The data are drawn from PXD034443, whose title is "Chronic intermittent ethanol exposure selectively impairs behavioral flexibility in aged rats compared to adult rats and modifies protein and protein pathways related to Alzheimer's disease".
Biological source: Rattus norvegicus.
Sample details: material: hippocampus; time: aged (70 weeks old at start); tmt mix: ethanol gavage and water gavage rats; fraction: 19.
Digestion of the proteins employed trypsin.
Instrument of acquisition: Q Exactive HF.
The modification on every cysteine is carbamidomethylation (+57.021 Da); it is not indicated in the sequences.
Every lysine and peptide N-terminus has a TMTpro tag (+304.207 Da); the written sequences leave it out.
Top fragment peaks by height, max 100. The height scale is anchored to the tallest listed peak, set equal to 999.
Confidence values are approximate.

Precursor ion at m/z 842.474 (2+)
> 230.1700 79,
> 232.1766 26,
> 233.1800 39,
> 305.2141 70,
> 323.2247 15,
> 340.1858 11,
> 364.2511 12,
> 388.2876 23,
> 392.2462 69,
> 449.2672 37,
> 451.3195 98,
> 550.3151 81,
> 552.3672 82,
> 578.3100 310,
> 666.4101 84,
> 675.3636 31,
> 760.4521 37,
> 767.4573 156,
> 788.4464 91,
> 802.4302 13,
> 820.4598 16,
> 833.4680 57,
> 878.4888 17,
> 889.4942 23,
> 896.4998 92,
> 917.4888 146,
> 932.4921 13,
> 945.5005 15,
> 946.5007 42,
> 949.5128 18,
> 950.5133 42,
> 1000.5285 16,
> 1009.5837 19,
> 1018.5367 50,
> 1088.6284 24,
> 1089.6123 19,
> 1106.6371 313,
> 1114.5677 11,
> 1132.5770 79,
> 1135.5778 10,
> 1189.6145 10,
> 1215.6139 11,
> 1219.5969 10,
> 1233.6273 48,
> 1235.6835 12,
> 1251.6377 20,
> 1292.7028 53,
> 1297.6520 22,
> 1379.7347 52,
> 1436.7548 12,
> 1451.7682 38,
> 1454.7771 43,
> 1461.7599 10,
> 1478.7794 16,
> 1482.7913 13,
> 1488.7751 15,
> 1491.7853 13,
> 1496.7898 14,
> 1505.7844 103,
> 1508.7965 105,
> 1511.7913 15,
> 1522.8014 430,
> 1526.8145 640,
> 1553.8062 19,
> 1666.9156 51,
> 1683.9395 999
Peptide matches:
* SGEPLETNTK [0.99]
Mods: only the fixed ones; Formula: C60[13C]14H124N14[15N]4O25; Share of listed intensity explained: 61%; Backbone bonds with an ion: 9 of 9; Order taken from the database: none
Identified fragments: 451.3195 y1+, 552.3672 y2+, 666.4101 y3+, 767.4573 y4+, 896.4998 y5+, 1009.5837 y6+, 1106.6371 y7+, 1235.6835 y8+, 1292.7028 y9+, 392.2462 b1+, 449.2672 b2+, 578.3100 b3+, 675.3636 b4+, 788.4464 b5+, 917.4888 b6+, 1018.5367 b7+, 1132.5770 b8+, 1233.6273 b9+, 878.4888 y5-H2O+, 1088.6284 y7-H2O+, 1089.6123 y7-NH3+, 1000.5285 b7-H2O+, 1114.5677 b8-H2O+, 1215.6139 b9-H2O+, 364.2511 a1+, 550.3151 a3+, 760.4521 a5+, 889.4942 a6+, 833.4680 p-H2O++, 1683.9395 p+, 340.1858 internal EPL, 305.2141 intact tag